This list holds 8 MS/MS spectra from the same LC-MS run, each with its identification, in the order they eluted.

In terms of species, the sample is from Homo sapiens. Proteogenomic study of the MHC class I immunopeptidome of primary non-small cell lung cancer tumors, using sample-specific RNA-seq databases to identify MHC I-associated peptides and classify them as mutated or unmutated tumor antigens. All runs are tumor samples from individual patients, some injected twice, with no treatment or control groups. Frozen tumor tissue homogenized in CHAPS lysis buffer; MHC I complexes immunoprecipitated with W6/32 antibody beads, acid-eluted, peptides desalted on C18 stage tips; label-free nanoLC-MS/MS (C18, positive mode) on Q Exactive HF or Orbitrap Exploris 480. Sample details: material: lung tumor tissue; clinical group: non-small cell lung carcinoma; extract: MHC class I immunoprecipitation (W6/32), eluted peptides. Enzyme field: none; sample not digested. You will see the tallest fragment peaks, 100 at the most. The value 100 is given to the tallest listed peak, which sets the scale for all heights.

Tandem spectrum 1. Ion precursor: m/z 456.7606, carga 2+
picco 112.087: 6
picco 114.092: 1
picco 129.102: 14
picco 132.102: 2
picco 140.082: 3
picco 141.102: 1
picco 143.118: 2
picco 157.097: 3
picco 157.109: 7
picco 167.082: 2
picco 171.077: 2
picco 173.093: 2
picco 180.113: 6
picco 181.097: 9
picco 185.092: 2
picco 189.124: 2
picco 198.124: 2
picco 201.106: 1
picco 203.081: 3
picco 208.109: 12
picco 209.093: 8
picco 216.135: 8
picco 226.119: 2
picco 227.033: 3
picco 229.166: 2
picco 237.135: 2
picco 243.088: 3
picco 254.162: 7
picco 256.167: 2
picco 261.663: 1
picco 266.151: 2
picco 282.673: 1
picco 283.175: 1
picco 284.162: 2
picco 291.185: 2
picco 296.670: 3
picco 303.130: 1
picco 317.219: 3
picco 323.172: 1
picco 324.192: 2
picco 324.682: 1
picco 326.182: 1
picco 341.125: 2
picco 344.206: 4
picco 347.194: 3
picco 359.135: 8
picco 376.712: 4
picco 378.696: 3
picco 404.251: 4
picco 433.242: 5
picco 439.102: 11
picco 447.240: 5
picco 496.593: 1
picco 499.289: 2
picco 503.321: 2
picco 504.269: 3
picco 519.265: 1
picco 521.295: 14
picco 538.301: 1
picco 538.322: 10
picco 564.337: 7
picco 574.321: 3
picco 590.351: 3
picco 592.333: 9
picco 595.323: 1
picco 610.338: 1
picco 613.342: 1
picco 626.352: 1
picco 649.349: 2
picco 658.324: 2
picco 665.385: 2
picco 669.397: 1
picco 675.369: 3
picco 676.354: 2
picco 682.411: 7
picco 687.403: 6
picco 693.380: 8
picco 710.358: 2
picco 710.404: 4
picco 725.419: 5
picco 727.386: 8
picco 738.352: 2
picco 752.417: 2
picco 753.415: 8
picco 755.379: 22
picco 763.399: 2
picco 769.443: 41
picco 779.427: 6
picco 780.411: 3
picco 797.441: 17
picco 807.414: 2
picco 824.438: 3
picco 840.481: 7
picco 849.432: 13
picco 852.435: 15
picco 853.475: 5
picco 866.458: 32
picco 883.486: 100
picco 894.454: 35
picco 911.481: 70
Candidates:
  QPPSVSKGL (90%)
Modifications: none
Chemical formula: C40H69N11O13
Error: -1.1 ppm
Organism: Homo sapiens
Neutral mass: 911.507 Da
Fragment matches:
m/z 208.109: b2-H2O+
m/z 209.093: b2-NH3+
m/z 687.403: y7+
m/z 404.251: y4+
m/z 344.206: y7++
m/z 590.351: y6+
m/z 317.219: y3+
m/z 226.119: b2+
m/z 189.124: y2+
m/z 198.124: a2+
m/z 132.102: y1+
m/z 503.321: y5+
m/z 669.397: y7-H2O+
m/z 114.092: y1-H2O+
m/z 323.172: b3+

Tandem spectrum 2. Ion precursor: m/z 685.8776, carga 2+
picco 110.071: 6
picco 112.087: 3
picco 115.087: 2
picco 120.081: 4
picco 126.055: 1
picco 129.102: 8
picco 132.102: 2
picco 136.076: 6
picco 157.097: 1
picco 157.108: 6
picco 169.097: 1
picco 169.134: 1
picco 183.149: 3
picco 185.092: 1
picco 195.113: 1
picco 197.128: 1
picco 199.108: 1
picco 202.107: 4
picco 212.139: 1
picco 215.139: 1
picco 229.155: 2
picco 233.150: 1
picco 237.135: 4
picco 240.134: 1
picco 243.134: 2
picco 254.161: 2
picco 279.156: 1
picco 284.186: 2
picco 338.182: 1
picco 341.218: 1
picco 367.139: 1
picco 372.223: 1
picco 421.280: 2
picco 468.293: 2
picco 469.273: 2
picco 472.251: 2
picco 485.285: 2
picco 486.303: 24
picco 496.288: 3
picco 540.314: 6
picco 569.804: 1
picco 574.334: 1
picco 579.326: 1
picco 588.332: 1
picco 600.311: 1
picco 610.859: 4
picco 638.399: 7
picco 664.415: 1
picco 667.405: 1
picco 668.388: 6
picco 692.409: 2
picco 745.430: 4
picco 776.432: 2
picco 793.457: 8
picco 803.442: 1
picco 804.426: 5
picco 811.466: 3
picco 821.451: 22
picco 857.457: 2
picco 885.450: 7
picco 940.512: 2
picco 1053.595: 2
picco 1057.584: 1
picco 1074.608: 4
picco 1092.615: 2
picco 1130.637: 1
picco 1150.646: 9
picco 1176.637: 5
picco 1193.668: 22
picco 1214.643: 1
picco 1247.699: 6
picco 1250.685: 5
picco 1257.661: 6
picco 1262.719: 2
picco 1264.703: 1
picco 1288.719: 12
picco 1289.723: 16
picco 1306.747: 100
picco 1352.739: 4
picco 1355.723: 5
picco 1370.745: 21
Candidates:
  RPLEM[Oxidation]IEPRTL (90%)
Modifications: oxidation on M5
Chemical formula: C59H103N17O18S
Error: +1.4 ppm
Organism: Homo sapiens
Neutral mass: 1369.741 Da
Fragment matches:
m/z 486.303: y4+
m/z 821.451: b7-CH4SO+
m/z 1370.745: parent+
m/z 1150.646: y10-CH4SO+
m/z 885.450: b7+
m/z 237.135: b2-NH3+
m/z 1074.608: b9-CH4SO+
m/z 811.466: y7-CH4SO+
m/z 112.087: R-NH3 immonium
m/z 496.288: b4+
m/z 468.293: y4-H2O+
m/z 857.457: y7-H2O+
m/z 1053.595: y9-CH4SO+
m/z 940.512: y8-CH4SO+
m/z 132.102: y1+
m/z 254.161: b2+
m/z 469.273: y4-NH3+
m/z 692.409: b6-CH4SO+
m/z 233.150: y2+
m/z 569.804: b9++
m/z 579.326: b5-CH4SO+
m/z 215.139: y2-H2O+
m/z 1214.643: y10+
m/z 372.223: y3-NH3+

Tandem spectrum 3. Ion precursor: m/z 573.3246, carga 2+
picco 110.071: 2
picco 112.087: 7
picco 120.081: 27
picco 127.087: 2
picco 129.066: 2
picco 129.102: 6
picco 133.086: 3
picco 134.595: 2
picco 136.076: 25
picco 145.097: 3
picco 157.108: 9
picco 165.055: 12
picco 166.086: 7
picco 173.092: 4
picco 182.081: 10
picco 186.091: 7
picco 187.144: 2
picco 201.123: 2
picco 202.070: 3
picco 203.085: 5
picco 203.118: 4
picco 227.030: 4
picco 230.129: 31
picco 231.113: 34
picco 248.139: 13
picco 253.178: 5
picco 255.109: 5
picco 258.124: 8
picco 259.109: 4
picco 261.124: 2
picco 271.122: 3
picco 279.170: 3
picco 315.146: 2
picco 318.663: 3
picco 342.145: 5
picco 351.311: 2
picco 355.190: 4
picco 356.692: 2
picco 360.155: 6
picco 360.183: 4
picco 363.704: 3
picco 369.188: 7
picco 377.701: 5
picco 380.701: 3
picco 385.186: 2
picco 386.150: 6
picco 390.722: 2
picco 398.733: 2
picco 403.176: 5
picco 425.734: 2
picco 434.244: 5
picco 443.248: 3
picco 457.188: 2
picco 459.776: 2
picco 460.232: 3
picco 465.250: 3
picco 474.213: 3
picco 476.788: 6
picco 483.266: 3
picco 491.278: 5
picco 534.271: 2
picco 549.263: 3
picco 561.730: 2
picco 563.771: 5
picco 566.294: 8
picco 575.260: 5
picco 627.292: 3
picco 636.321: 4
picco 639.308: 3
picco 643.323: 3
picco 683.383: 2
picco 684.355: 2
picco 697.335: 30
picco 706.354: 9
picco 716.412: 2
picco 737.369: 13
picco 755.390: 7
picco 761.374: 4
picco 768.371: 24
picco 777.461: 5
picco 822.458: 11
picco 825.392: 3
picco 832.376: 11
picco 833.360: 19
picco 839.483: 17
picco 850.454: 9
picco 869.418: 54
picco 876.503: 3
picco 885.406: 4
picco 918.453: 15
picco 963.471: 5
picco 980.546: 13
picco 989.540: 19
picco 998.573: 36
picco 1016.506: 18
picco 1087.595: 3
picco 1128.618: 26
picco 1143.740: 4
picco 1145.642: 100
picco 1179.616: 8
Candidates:
  RPDRQTLLF (90%)
Modifications: none
Chemical formula: C51H84N16O14
Error: -0.6 ppm
Organism: Homo sapiens
Neutral mass: 1144.635 Da
Fragment matches:
m/z 1145.642: parent+
m/z 120.081: F immonium
m/z 989.540: y8+
m/z 737.369: b6-NH3+
m/z 850.454: b7-NH3+
m/z 112.087: R-NH3 immonium
m/z 166.086: y1+
m/z 369.188: b3+
m/z 434.244: b7++
m/z 377.701: b6++
m/z 777.461: y6+
m/z 636.321: b5-NH3+
m/z 279.170: y2+
m/z 318.663: b5-NH3++
m/z 425.734: b7-NH3++
Likely co-fragmented peptide: QFTAMRDLY [z=2] - y1+ 182.081, y4+ 566.294, y5+ 697.335, y6+ 768.371, y7+ 869.418, b8+ 963.471

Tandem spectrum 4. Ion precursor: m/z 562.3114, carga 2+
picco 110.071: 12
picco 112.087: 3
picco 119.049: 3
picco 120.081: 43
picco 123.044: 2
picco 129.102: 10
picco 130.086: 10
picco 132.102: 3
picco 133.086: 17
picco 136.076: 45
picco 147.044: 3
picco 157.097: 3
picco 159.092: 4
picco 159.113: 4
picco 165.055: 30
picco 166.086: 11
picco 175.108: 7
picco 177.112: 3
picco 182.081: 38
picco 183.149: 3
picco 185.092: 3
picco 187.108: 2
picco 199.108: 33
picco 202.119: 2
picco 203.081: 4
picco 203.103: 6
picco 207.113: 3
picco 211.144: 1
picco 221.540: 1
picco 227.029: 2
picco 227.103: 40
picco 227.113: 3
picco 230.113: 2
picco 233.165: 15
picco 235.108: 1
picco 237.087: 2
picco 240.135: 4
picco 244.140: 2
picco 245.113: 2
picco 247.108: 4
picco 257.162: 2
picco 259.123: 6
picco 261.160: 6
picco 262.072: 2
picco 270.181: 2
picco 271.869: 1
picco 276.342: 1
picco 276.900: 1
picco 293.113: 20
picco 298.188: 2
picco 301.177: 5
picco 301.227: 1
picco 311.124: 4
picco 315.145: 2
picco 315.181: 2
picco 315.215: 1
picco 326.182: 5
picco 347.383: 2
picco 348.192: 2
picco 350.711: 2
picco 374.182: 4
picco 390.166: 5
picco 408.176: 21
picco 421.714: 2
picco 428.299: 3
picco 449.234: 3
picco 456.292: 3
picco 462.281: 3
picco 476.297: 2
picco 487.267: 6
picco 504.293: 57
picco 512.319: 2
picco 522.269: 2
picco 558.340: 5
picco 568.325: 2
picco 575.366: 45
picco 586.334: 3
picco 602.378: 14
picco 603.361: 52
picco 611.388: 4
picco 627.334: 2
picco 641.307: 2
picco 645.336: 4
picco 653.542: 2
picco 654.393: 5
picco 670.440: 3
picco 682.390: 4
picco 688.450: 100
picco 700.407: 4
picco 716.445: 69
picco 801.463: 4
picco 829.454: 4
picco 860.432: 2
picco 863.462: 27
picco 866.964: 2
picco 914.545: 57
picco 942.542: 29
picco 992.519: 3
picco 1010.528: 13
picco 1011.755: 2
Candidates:
  LFSRVIPEY (99%)
Modifications: none
Chemical formula: C54H82N12O14
Error: +0.8 ppm
Organism: Homo sapiens
Neutral mass: 1122.608 Da
Fragment matches:
m/z 688.450: a6+
m/z 716.445: b6+
m/z 504.293: b4+
m/z 914.545: a8+
m/z 603.361: b5+
m/z 136.076: Y immonium
m/z 575.366: a5+
m/z 120.081: F immonium
m/z 227.103: int PE
m/z 182.081: y1+
m/z 199.108: int PE-CO
m/z 942.542: b8+
m/z 863.462: y7+
m/z 408.176: y3+
m/z 293.113: y2-H2O+
m/z 233.165: a2+
m/z 1010.528: y8+
m/z 261.160: b2+
m/z 487.267: b4-NH3+
m/z 390.166: y3-H2O+
m/z 311.124: y2+
m/z 207.113: int FS-CO
m/z 586.334: b5-NH3+
m/z 183.149: int IP-CO
m/z 992.519: y8-H2O+
m/z 112.087: R-NH3 immonium
m/z 456.292: int SRVI
m/z 476.297: a4+
m/z 244.140: int SR
m/z 348.192: b3+
m/z 235.108: int FS
m/z 211.144: int IP

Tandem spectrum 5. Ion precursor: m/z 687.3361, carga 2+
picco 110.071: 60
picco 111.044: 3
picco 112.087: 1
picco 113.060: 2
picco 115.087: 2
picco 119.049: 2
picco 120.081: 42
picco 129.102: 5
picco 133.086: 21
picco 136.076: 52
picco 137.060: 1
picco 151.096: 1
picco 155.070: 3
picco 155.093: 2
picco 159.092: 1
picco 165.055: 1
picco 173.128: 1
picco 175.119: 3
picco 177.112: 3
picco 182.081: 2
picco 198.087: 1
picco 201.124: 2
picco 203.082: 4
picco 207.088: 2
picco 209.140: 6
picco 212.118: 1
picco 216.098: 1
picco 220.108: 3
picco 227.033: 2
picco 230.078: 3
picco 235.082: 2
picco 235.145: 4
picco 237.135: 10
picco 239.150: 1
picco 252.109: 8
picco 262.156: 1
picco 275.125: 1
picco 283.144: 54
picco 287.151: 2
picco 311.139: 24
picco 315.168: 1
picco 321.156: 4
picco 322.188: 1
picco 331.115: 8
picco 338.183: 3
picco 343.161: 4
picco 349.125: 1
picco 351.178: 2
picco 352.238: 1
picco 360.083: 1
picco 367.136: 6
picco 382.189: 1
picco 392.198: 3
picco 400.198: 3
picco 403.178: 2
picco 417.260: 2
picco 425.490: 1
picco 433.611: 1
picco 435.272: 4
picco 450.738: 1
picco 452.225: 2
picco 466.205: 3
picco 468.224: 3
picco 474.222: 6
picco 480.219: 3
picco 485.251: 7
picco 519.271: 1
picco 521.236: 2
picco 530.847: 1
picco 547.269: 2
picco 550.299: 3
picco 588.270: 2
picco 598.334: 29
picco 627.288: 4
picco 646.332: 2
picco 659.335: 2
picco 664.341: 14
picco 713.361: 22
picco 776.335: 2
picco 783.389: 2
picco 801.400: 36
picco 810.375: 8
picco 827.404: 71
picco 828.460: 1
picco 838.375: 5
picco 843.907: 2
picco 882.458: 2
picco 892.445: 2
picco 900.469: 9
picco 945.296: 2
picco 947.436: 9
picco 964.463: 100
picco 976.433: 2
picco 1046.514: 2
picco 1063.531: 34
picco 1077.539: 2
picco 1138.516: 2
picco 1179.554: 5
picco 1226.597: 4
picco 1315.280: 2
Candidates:
  FYVHNDIFRY (99%)
Modifications: none
Chemical formula: C67H88N16O16
Error: +0.9 ppm
Organism: Homo sapiens
Neutral mass: 1372.658 Da
Fragment matches:
m/z 964.463: y7+
m/z 827.404: y6+
m/z 110.071: H immonium
m/z 283.144: a2+
m/z 136.076: Y immonium
m/z 120.081: F immonium
m/z 1063.531: y8+
m/z 598.334: y4+
m/z 311.139: b2+
m/z 713.361: y5+
m/z 237.135: int VH
m/z 947.436: y7-NH3+
m/z 810.375: y6-NH3+
m/z 252.109: int HN
m/z 485.251: y3+
m/z 367.136: int HND
m/z 474.222: y7-NH3++
m/z 209.140: int VH-CO
m/z 343.161: int NDI
m/z 321.156: y2-NH3+
m/z 1226.597: y9+
m/z 230.078: int ND
m/z 466.205: int VHND
m/z 480.219: int HNDI
m/z 338.183: y2+
m/z 392.198: b3-H2O+
m/z 400.198: int YVH
m/z 468.224: y3-NH3+
m/z 776.335: b6+
m/z 1046.514: y8-NH3+
m/z 182.081: y1+
m/z 351.178: int VHN
m/z 417.260: int IFR
m/z 547.269: b4+
m/z 519.271: a4+
m/z 112.087: R-NH3 immonium

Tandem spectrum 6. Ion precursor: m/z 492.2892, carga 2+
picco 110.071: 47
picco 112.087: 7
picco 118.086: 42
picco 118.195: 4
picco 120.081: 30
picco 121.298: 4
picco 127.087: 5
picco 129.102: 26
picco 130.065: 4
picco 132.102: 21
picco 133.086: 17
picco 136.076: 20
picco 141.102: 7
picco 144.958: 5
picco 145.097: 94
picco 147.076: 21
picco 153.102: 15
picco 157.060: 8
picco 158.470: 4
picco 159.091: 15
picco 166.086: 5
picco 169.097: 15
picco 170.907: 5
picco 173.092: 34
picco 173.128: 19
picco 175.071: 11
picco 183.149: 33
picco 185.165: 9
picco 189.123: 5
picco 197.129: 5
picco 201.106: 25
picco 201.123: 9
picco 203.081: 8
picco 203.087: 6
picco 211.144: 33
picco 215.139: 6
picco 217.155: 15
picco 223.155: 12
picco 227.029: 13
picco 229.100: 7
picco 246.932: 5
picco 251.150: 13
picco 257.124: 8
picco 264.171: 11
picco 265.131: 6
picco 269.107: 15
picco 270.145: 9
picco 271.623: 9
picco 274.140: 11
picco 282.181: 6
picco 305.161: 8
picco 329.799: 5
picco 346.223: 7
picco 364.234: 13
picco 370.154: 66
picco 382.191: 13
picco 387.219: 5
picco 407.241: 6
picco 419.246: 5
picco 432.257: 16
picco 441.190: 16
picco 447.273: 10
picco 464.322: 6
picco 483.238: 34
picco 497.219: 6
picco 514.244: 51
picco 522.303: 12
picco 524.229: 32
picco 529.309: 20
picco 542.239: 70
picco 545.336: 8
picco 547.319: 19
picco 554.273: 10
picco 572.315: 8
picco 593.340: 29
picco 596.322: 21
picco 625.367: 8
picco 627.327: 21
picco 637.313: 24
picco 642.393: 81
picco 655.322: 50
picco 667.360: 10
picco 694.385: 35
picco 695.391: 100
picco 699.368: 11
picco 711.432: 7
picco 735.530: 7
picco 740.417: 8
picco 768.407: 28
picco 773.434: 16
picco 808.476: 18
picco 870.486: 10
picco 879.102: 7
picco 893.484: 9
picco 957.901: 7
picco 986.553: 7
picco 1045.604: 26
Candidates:
  LPMPLSGRL (90%)
Modifications: none
Chemical formula: C44H78N12O11S
Error: +0.5 ppm
Organism: Homo sapiens
Neutral mass: 982.564 Da
Fragment matches:
m/z 642.393: y6+
m/z 211.144: b2+
m/z 183.149: a2+
m/z 132.102: y1+
m/z 773.434: y7+
m/z 432.257: y4+
m/z 264.171: y5-H2O++
m/z 870.486: y8+
m/z 625.367: y6-NH3+
m/z 545.336: y5+
m/z 112.087: R-NH3 immonium
m/z 387.219: y7++

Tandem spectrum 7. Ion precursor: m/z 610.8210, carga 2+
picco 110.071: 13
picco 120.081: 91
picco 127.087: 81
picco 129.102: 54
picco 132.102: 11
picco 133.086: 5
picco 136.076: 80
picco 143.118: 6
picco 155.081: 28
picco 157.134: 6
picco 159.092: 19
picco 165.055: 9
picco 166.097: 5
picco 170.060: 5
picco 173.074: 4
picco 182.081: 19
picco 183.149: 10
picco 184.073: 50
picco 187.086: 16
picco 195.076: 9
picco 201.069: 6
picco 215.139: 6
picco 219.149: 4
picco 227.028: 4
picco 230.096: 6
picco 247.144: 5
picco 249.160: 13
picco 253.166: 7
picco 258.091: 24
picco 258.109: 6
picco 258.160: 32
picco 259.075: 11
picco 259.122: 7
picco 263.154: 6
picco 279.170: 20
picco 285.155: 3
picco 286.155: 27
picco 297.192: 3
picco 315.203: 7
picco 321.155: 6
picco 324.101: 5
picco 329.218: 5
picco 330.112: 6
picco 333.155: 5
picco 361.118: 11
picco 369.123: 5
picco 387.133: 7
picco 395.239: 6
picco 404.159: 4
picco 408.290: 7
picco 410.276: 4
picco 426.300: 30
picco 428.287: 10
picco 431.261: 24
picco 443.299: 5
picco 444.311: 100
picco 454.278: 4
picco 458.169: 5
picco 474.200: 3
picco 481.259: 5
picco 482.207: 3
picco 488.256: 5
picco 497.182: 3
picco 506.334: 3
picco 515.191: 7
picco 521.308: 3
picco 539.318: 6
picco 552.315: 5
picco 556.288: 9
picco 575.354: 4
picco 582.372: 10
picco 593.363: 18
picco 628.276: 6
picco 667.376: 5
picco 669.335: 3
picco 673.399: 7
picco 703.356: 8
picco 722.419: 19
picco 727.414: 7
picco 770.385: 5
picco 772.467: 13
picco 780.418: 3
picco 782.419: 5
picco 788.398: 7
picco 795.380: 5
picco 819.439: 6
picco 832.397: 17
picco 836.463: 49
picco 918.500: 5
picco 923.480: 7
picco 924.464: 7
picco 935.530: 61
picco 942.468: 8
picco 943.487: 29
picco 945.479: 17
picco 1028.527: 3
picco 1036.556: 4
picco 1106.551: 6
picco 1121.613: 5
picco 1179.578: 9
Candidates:
  GPCEQISKVFL (99%)
Modifications: none
Chemical formula: C55H89N13O16S
Error: +0.3 ppm
Organism: Homo sapiens
Neutral mass: 1219.627 Da
Fragment matches:
m/z 120.081: F immonium
m/z 127.087: a2+
m/z 155.081: b2+
m/z 258.091: b3+
m/z 279.170: y2+
m/z 593.363: y5+
m/z 132.102: y1+
m/z 361.118: int CEQ
m/z 428.287: int ISKV
m/z 942.468: b9+
m/z 515.191: b5+
m/z 315.203: int SKV
m/z 387.133: b4+
m/z 924.464: b9-H2O+
m/z 330.112: int PCE
m/z 230.096: a3+
m/z 628.276: b6+
m/z 458.169: int PCEQ
m/z 369.123: b4-H2O+
m/z 329.218: int ISK
m/z 575.354: y5-H2O+
m/z 506.334: y4+
m/z 474.200: int CEQI
m/z 497.182: b5-H2O+
m/z 297.192: int SKV-H2O

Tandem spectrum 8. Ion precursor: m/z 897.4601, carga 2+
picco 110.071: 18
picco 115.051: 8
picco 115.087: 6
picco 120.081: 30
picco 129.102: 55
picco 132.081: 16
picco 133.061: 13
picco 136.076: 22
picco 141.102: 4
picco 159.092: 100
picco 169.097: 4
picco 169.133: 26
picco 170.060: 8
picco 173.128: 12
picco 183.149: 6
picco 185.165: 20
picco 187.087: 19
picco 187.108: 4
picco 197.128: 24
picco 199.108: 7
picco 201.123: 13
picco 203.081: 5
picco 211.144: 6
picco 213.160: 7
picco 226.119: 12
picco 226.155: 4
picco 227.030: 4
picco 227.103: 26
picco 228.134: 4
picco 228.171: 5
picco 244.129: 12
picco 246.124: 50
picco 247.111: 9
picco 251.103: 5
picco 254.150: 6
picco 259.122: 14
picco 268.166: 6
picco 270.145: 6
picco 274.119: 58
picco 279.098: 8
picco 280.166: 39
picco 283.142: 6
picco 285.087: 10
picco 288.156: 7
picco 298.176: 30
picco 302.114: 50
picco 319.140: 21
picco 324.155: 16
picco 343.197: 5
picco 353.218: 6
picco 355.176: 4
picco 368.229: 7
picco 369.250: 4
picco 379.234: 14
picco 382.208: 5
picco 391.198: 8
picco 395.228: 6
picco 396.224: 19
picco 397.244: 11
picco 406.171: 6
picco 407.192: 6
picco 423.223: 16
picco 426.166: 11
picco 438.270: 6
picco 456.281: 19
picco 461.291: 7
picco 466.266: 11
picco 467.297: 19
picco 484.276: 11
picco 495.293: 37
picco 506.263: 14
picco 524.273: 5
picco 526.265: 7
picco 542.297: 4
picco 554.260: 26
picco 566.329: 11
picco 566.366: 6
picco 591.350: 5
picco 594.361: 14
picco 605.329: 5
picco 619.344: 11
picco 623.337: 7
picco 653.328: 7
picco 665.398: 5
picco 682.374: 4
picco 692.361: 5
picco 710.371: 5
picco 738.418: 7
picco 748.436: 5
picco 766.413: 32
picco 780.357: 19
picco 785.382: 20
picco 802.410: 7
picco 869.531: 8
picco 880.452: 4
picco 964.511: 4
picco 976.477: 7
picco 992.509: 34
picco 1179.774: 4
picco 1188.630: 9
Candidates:
  LVKDYFPEPVTVSWN (99%)
Modifications: none
Chemical formula: C86H124N18O24
Error: +1.1 ppm
Neutral mass: 1792.906 Da
Fragment matches:
m/z 159.092: W immonium
m/z 302.114: y2-NH3+
m/z 280.166: int PVT-H2O
m/z 992.509: b8+
m/z 766.413: b6+
m/z 298.176: int PVT
m/z 120.081: F immonium
m/z 554.260: int KDYF
m/z 136.076: Y immonium
m/z 319.140: y2+
m/z 785.382: y7-NH3+
m/z 185.165: a2+
m/z 456.281: b4+
m/z 324.155: int PEP
m/z 423.223: int PEPV
m/z 506.263: int VKDY
m/z 133.061: y1+
m/z 484.276: int PVTVS
m/z 426.166: int DYF
m/z 619.344: b5+
m/z 397.244: int PVTV
m/z 1188.630: b10+
m/z 115.051: y1-H2O+
m/z 288.156: int TVS
m/z 738.418: a6+
m/z 802.410: y7+
m/z 213.160: b2+
m/z 623.337: int PEPVTV
m/z 270.145: int TVS-H2O
m/z 406.171: y3+
m/z 407.192: int KDY
m/z 438.270: b4-H2O+
m/z 343.197: int VKD
m/z 591.350: a5+
m/z 524.273: int PEPVT
m/z 964.511: a8+